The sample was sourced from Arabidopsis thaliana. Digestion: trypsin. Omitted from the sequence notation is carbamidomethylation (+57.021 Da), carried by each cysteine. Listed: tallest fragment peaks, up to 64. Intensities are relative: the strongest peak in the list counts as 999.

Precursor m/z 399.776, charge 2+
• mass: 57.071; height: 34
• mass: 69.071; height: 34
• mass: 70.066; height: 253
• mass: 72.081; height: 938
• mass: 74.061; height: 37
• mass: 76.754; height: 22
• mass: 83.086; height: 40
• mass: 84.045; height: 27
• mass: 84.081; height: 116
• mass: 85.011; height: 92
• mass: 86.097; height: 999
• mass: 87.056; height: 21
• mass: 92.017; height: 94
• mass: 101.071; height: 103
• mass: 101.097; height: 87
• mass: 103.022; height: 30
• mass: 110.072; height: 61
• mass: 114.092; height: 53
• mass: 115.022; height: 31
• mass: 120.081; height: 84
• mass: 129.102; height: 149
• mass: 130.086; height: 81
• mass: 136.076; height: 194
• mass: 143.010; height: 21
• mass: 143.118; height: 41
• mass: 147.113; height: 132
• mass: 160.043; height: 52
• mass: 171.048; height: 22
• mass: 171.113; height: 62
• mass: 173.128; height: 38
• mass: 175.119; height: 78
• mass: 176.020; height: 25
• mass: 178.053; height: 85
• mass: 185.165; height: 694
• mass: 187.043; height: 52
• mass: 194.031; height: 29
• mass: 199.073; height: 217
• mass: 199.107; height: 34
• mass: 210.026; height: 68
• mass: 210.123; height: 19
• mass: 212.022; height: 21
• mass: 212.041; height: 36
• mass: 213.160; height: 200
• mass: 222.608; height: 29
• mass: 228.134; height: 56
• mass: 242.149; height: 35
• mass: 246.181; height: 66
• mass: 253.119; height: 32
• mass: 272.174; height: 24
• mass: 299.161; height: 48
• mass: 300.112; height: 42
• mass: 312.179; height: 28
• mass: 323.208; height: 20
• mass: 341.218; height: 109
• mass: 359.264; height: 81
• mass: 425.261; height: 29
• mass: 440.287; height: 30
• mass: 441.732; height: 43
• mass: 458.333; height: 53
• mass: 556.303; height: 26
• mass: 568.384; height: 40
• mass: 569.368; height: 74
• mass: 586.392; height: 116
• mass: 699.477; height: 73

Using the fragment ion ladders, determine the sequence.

Given a precursor m/z of 399.776 and a charge of 2+, the neutral mass equals 797.537 Da.

Beginning at water plus a proton (19.018), read the y ions from the C-terminus:
y1 147.113: +128.095 = K
y2 246.181: +99.068 = V
y3 359.264: +113.083 = L/I
y4 458.333: +99.069 = V
y5 586.392: +128.059 = Q
y6 699.477: +113.085 = L/I
Intact peptide (MH+) less the final y ion: 99.07 = V

b series read N-terminus first; origin at a proton (1.007):
b2 213.160: +212.153 = a gap that could be L/I + V
b3 341.218: +128.058 = Q
b4 440.287: +99.069 = V
Difference between MH+ less water and the last b ion: 340.25 = a gap (residues unknown)

We match the spectrum to VLQVLVK, calculated mass 797.537 Da. The steps do not tell L from I, so the letters chosen there are not shown by the ladders.

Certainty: very strong, 99%
Peak annotations:
* 147.113 = y1 +K
* 246.181 = y2 +V
* 359.264 = y3 +L
* 458.333 = y4 +V
* 586.392 = y5 +Q
* 699.477 = y6 +L
* 213.160 = b2 +VL
* 341.218 = b3 +Q
* 440.287 = b4 +V
* 129.102 = y1-H2O
* 130.086 = y1-NH3
* 569.368 = y5-NH3
* 323.208 = b3-H2O
* 185.165 = a2
* 228.134 = internal QV
* 242.149 = internal LQ
* 72.081 = Imm-V
* 84.045 = Imm-Q-NH3
* 84.081 = Imm-K-NH3
* 86.097 = Imm-L/I
* 101.071 = Imm-Q